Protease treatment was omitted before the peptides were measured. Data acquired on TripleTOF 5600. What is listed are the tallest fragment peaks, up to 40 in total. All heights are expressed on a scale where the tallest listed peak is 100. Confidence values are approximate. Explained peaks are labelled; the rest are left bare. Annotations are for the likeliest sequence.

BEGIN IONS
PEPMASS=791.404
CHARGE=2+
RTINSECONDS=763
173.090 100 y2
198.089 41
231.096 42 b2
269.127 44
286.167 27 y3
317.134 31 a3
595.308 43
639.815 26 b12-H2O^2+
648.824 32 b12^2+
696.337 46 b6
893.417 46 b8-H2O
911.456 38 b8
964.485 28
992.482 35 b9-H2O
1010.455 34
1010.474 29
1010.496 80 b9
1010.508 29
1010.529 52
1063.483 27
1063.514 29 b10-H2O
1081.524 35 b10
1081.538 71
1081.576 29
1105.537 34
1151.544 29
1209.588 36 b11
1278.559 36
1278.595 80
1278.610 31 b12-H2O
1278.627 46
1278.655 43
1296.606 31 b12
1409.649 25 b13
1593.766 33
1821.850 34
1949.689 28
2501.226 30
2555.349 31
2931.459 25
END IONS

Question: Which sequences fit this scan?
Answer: ETNLHTTNVAQSIGP [99%]

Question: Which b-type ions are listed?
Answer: b2, b6, b8, b9, b10, b11, b12 and b13.

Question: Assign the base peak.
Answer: That's y2 at m/z 173.090, in other words the last 2 residues (GP), charge 1+.

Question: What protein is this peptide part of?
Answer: Bone morphogenetic protein receptor type-2 (BMPR2, Q13873), residues 637 to 651.

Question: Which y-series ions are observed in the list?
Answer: y2 and y3.